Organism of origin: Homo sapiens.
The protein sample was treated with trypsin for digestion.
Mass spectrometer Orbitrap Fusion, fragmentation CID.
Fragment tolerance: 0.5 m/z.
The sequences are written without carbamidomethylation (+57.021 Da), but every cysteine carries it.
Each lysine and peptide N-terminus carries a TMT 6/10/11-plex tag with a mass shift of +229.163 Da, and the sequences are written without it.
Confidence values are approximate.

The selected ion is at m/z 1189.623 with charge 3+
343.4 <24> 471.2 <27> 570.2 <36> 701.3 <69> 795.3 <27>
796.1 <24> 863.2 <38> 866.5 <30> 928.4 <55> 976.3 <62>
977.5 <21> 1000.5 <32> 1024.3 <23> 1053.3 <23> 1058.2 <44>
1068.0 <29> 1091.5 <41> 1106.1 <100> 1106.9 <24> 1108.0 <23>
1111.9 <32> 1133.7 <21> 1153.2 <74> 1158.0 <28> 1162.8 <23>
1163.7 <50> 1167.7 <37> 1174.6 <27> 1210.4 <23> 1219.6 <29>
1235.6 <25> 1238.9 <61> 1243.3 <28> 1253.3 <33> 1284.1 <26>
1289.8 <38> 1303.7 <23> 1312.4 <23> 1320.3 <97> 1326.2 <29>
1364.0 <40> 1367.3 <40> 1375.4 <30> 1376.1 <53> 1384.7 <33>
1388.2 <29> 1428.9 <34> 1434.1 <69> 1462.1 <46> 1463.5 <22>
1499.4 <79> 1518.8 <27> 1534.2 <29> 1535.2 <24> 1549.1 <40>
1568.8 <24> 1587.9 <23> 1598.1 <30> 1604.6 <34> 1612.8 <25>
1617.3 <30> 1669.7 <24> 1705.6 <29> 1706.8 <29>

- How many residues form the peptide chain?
  The peptide has 29 residues.

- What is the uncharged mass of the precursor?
  That works out to 3565.847 Da: (m/z − 1.00728) × 3.

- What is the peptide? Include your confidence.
  * IQVMVQPSEDIVRPENGPEQPQAGSSTSK (confidence 99%)

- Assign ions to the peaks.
  471.2 is b2, 570.2 is b3, 701.3 is b4, 795.3 is y6, 863.2 is b13++, 866.5 is y7, 928.4 is b6, 976.3 is b15++, 1091.5 is y9, 1106.1 is y19++, 1163.7 is y20++, 1174.6 is b19++, 1219.6 is y10, 1238.9 is b20++, 1320.3 is y23++, 1434.1 is y25++, 1499.4 is y26++, 1549.1 is y27++, 1568.8 is b12, 1612.8 is y28++, 1706.8 is b13-H2O

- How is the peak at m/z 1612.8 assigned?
  Peak m/z 1612.8 -> y28++: the last 28 residues (QVMVQPSEDIVRPENGPEQPQAGSSTSK), charge 2+.